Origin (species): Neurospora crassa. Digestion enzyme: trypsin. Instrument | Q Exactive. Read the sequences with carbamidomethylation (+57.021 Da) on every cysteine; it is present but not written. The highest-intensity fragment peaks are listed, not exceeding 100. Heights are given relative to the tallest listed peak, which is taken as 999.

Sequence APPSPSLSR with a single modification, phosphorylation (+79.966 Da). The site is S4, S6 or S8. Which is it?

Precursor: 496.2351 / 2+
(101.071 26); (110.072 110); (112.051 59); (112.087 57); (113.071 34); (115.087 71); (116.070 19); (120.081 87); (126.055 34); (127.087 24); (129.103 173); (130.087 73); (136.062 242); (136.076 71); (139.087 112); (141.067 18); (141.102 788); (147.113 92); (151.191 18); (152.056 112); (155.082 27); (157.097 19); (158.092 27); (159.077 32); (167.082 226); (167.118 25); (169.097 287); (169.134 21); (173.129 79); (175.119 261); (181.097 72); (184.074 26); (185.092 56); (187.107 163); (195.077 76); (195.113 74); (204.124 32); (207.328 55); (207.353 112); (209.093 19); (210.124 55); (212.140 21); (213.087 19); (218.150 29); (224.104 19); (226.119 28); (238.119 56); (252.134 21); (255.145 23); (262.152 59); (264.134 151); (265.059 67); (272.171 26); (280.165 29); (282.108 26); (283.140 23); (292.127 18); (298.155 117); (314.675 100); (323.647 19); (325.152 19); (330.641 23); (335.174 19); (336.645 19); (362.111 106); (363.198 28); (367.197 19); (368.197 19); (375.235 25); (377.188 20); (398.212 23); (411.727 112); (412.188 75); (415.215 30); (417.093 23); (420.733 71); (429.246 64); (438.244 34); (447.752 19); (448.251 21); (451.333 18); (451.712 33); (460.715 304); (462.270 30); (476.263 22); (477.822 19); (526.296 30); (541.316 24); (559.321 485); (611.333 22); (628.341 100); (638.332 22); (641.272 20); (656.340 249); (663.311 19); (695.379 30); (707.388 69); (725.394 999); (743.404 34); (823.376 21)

The signal assigned to y5++ at 280.165, y4 at 462.270 and y5 at 559.321 is compatible with S4 and not with S6. The assignment to S4 agrees with y2 at 262.152, y4 at 462.270 and y5 at 559.321, while the assignment to S8 does not. It sits on S4: APPS[Phospho]PSLSR.

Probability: 99%
Fragment ions: 112.087 -> imm(R-NH3), 141.102 -> a2, 157.097 -> internal PS-CO, 158.092 -> y1-NH3, 167.082 -> internal PS-H2O, 167.118 -> internal PP-CO, 169.097 -> b2, 175.119 -> y1, 185.092 -> internal PS, 195.113 -> internal PP, 262.152 -> y2, 265.059 -> internal PS[Phospho], 280.165 -> y5++, 314.675 -> y6-H3PO4++, 335.174 -> b4-H3PO4, 362.111 -> internal PPS[Phospho], 363.198 -> y7-H3PO4++, 375.235 -> y3, 411.727 -> y8-H3PO4++, 412.188 -> y7++, 451.712 -> y8-H2O++, 460.715 -> y8++, 462.270 -> y4, 541.316 -> y5-H2O, 559.321 -> y5, 628.341 -> y6-H3PO4, 725.394 -> y7-H3PO4, 823.376 -> y7